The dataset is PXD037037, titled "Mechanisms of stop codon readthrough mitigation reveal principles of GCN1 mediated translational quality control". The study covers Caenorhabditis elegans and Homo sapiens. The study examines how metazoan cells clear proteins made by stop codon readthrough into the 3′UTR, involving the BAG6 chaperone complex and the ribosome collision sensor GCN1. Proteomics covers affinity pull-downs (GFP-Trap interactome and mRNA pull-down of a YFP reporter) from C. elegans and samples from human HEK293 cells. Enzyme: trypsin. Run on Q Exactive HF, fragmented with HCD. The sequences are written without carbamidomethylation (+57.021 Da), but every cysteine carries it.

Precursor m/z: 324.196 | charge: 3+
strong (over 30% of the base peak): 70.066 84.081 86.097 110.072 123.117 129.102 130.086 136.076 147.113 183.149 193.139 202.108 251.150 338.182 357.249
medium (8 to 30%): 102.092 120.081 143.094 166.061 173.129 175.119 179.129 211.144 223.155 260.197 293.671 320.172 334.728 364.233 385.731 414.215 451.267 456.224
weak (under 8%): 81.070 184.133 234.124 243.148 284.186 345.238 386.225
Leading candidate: SLHLYPIK (confidence 99%)
Calculated monoisotopic mass: 969.5648 Da | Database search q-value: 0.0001 | From protein: MOSC domain-containing protein (CELE_F56A11.5, U4PC34) | Residues: 50-57 | Taxon: Caenorhabditis elegans
Annotated peaks:
* 136.076 = immonium Y
* 86.097 = immonium L/I
* 110.072 = immonium H
* 147.113 = y1
* 183.149 = int. PI-CO
* 70.066 = immonium P
* 338.182 = b3
* 251.150 = int. LH
* 130.086 = y1-NH3
* 357.249 = y3
* 129.102 = y1-H2O
* 84.081 = immonium K-NH3
* 211.144 = int. PI
* 260.197 = y2
* 173.129 = a2
* 320.172 = b3-H2O
* 179.129 = y3²⁺
* 223.155 = int. LH-CO
* 385.731 = y6²⁺
* 451.267 = b4
* 364.233 = int. LHL
* 414.215 = int. HLY